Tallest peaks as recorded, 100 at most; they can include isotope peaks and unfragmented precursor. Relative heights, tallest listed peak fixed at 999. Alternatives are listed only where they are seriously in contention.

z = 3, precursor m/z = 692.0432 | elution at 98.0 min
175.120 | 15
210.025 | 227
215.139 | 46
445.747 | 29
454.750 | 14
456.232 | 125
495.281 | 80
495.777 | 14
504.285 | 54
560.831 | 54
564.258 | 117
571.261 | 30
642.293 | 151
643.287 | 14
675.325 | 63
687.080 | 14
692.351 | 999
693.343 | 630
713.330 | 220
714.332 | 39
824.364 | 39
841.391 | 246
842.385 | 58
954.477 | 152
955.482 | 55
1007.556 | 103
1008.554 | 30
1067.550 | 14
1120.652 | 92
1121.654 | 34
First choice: KHNAVITGSVIIQAADGSHR - fairly confident, 90%
Elemental formula: C88H148N30O28
Precursor error: -0.1 ppm
Backbone bonds with an ion: 9 of 19
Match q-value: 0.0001
Species: Pseudomonas putida
Measured neutral mass: 2073.108 Da
Stretches of unproven order: K1-S9, G17-H19
Assignments: y1 (175.12), int. IT (215.14), b9-H2O²⁺ (445.75), b9²⁺ (454.75), y4 (456.23), b10-H2O²⁺ (495.28), b10²⁺ (504.29), b11²⁺ (560.83), y5 (571.26), y6 (642.29), y7 (713.33), y7 iso1 (714.33), y8-NH3 (824.36), y8 (841.39), y9 (954.48), y9 iso1 (955.48), b10 (1007.56), b10 iso1 (1008.55), y10 (1067.55), b11 (1120.65), b11 iso1 (1121.65)

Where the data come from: In terms of species, the sample is from Pseudomonas putida KT2440. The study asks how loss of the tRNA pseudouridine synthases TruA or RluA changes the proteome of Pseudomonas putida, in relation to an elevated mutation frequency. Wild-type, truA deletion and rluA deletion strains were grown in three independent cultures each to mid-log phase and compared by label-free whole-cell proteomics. Conditions of this sample: strain: PaW85 (KT2440 isogenic); material: whole cells; genotype: wild type; medium: M9 glucose + casamino acids; time: mid-log phase. The digesting enzyme was trypsin. The spectra were recorded on LTQ Orbitrap XL.